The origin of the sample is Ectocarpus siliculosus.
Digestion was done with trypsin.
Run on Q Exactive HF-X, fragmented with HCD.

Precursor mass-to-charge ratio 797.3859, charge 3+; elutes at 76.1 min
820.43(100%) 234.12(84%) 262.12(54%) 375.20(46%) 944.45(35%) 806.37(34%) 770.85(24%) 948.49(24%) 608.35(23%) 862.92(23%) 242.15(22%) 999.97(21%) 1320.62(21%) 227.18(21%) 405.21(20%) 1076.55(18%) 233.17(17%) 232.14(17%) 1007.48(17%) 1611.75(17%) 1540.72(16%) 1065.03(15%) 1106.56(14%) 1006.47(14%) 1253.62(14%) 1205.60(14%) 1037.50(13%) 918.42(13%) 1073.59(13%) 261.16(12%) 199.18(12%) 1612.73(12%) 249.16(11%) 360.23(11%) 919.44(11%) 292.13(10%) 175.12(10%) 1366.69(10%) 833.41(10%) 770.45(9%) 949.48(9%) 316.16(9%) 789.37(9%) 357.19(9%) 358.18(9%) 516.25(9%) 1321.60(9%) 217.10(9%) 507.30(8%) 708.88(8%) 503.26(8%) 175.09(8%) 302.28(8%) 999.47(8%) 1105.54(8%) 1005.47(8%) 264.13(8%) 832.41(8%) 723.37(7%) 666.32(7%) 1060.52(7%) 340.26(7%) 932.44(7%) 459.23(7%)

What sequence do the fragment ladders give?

The 3+ precursor ion, m/z 797.3859, has neutral mass 2389.136 Da.

The y ions, taken from the C-terminus, build up from water plus a proton (19.018):
y1 175.12: +156.10 = R
y2 232.14: +57.02 = G
y3 360.23: +128.09 = K
y4 507.30: +147.07 = F
y5 608.35: +101.05 = T
y6 723.37: +115.02 = D
y7 820.43: +97.06 = P
y8 948.49: +128.06 = Q
y9 1076.55: +128.06 = Q
y10 1205.60: +129.05 = E
y11 1320.62: +115.02 = D
y13 1540.72: +220.10 = tentatively G + Y, order unknown
y14 1611.75: +71.03 = A
Step from the final y ion to the whole peptide (MH+): 778.39 = residues not identified by this step

b ions in order from the N-terminus, measured from a proton (1.007):
b2 262.12: +261.11 = tentatively F + N, order unknown
b3 375.20: +113.08 = L/I
b4 503.26: +128.06 = Q
b5 666.32: +163.06 = Y

The complement of y 1611.75 lies 113.08 from b 666.32: L/I

Putting the steps together: {261.11}LQYLA{220.10}DEQQPDTFKGR. This is not a full sequence. Any L could be I.

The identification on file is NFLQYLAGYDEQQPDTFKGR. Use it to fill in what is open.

261.11 Da is NF, whose residues add up to 261.111.
220.10 Da is GY, whose residues add up to 220.085.
The peptide's calculated mass is 2389.134 Da.

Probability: 0.99
Peak assignments:
mz,ion
175.12,y1
232.14,y2
233.17,FL-CO internal
234.12,a2
242.15,LQ internal
261.16,FL internal
262.12,b2
264.13,QY-CO internal
292.13,QY internal
357.19,b3-H2O
358.18,b3-NH3
360.23,y3
375.20,b3
405.21,LQY internal
503.26,b4
507.30,y4
608.35,y5
666.32,b5
723.37,y6
770.85,y13++
806.37,y14++
820.43,y7
833.41,b7-NH3
862.92,y15++
944.45,y16++
948.49,y8
999.47,y17-H2O++
999.97,y17-NH3++
1065.03,y18++
1076.55,y9
1205.60,y10
1320.62,y11
1540.72,y13
1611.75,y14